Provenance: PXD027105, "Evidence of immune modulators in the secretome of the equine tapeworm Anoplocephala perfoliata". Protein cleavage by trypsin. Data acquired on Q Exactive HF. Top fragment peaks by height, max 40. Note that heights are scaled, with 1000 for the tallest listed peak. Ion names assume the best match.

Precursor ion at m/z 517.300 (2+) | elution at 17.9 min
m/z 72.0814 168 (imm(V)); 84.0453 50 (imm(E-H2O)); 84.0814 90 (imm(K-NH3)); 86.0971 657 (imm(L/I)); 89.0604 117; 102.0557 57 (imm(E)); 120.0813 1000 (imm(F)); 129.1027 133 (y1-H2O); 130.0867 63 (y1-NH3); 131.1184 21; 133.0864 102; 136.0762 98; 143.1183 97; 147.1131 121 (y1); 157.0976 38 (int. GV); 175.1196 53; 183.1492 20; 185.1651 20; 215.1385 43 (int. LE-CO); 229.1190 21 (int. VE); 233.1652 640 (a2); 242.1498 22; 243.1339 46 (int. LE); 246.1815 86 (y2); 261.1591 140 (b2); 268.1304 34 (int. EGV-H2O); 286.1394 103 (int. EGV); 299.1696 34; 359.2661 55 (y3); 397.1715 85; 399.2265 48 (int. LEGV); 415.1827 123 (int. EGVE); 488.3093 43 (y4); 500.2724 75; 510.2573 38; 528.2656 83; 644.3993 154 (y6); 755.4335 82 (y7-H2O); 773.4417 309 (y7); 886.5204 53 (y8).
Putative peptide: FLEGVEIVK - 98%
Modifications: none
Chemical formula: C49H80N10O14
Calculated monoisotopic mass: 1032.5855 Da
Intensity explained: 83%
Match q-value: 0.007
Measured neutral mass: 1032.585 Da
Residues the ladder does not order: G4-V5